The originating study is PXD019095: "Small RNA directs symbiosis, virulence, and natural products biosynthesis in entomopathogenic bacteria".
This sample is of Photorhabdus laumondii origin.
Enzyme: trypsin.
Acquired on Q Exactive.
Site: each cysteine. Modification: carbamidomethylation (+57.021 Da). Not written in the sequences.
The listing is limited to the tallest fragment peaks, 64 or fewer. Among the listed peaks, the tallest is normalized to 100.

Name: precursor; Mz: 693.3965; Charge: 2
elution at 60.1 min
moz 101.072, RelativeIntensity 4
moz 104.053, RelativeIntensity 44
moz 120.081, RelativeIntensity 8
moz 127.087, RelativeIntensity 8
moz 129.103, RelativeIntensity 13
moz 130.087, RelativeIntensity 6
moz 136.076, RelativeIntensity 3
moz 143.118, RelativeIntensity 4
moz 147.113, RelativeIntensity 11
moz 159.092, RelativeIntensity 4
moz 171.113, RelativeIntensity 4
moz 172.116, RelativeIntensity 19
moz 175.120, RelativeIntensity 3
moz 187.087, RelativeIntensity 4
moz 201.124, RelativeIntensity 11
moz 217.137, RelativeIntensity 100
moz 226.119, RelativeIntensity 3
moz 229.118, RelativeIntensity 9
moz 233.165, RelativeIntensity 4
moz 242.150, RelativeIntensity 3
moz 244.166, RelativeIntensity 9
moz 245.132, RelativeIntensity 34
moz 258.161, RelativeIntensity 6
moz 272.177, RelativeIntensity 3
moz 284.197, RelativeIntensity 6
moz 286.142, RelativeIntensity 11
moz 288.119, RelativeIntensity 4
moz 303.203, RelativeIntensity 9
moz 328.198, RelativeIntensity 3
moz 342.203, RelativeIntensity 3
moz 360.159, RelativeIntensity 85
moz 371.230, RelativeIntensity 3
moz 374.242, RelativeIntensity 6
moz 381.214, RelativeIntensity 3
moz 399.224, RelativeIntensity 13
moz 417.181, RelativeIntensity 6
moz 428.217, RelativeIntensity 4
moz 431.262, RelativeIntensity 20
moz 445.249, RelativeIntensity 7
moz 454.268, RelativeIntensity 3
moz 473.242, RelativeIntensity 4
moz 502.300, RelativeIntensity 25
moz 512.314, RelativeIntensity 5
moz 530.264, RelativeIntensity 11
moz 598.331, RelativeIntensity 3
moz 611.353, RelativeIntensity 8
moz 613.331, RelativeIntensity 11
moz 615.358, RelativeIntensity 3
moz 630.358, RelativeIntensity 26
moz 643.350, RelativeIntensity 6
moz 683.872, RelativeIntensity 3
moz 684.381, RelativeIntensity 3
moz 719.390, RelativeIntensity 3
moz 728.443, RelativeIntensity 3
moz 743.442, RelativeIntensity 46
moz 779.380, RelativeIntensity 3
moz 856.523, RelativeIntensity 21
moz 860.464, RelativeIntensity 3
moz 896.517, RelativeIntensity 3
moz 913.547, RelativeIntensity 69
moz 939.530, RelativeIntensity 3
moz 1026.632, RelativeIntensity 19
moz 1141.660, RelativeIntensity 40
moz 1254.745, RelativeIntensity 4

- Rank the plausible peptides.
  MLDLGLLQAGAGVK, probability 99%

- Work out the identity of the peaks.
  immonium Q = 101.072, immonium M = 104.053, y1-H2O = 129.103, y1-NH3 = 130.087, internal-LG-CO = 143.118, y1 = 147.113, internal-LG = 171.113, internal-LD-CO = 201.124, a2 = 217.137, internal-LD = 229.118, internal-LQ = 242.150, b2 = 245.132, internal-LGL = 284.197, internal-DLG = 286.142, y3 = 303.203, internal-LDL = 342.203, b3 = 360.159, y4 = 374.242, internal-LDLG = 399.224, y5 = 431.262, a4 = 445.249, b4 = 473.242, y6 = 502.300, b5 = 530.264, y7-NH3 = 613.331, a6 = 615.358, y7 = 630.358, b6 = 643.350, y8 = 743.442, y9 = 856.523, y10-NH3 = 896.517, y10 = 913.547, y11 = 1026.632, y12 = 1141.660, y13 = 1254.745